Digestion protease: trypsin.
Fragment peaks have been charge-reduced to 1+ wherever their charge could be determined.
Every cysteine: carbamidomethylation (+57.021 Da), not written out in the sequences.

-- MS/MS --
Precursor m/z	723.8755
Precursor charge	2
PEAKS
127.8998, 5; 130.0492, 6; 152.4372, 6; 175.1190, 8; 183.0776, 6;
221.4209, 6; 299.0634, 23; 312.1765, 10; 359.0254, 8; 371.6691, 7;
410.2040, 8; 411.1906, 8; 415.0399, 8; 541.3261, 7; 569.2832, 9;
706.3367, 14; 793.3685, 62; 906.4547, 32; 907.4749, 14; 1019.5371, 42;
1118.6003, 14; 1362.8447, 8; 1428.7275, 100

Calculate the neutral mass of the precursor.
1445.736 Da, which is the difference m/z − 1.00728 multiplied by 2.

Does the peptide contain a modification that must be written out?
No reportable modification.

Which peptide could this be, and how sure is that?
QAEVLLSHQEHR (0.99)

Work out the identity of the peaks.
793.3685 is y(6), 1019.5371 is y(8), 906.4547 is y(7), 706.3367 is y(5), 1118.6003 is y(9), 312.1765 is y(2), 569.2832 is y(4), 410.2040 is b(4)-H2O, 175.1190 is y(1), 411.1906 is b(4)-NH3, 183.0776 is b(2)-NH3

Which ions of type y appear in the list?
y1, y2, y4, y5, y6, y7, y8 and y9.

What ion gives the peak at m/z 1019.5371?
The peak at m/z 1019.5371 is y(8): the last 8 residues (LLSHQEHR), charge 1+.

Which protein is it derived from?
Spectrin beta chain (LOC113495669, A0A7E5VQ84, Trichoplusia ni), residues 1180 to 1191.

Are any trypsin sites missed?
No missed cleavages.